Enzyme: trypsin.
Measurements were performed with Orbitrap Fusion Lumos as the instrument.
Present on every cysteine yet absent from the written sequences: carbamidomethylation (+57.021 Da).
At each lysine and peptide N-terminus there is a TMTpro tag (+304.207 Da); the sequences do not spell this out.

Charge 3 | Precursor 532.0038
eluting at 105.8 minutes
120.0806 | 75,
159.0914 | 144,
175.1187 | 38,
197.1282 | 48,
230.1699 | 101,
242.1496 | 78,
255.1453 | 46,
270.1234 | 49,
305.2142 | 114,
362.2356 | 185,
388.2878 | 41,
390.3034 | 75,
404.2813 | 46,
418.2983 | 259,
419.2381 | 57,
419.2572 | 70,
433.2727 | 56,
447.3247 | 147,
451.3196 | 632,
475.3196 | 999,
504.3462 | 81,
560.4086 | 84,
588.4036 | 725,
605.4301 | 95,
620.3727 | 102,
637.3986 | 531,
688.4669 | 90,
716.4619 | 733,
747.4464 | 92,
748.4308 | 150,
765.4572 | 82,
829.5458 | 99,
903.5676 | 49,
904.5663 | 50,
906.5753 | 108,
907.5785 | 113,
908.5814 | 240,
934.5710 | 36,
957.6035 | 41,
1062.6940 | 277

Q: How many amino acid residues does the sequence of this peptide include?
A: A total of 8 residues.

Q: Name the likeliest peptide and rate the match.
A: GLLQLQWK - 99%

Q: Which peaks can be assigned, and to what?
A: 451.3196 -> y1 +K, 637.3986 -> y2 +W, 765.4572 -> y3 +Q, 362.2356 -> b1 +G, 475.3196 -> b2 +L, 588.4036 -> b3 +L, 716.4619 -> b4 +Q, 829.5458 -> b5 +L, 957.6035 -> b6 +Q, 620.3727 -> y2-NH3, 747.4464 -> y3-H2O, 748.4308 -> y3-NH3, 447.3247 -> a2, 560.4086 -> a3, 688.4669 -> a4, 242.1496 -> internal LQ, 159.0914 -> imm W, 305.2142 -> cleaved tag